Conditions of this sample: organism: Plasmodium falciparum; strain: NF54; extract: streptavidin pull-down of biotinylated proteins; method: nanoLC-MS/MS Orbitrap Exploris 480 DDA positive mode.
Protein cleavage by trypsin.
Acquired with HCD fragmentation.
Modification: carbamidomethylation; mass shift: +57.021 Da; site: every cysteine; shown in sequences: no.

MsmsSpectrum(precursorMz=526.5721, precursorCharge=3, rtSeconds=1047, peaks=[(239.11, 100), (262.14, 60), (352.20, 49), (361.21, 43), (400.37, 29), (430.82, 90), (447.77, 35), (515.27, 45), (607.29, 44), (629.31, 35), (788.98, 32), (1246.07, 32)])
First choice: HTLYNNNNDMVDK (99%)
PTMs: none
Calculated mass: 1576.6940 Da
Share of listed intensity explained: 63%
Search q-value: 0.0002
Residues the ladder does not order: H1-T2, D9-M10, D12-K13
Matched peaks: y2+ +DK at 262.14 | y3+ +V at 361.21 | y5+ +DM at 607.29 | b2+ +HT at 239.11 | b3+ +L at 352.20 | b4+ +Y at 515.27 | b5+ +N at 629.31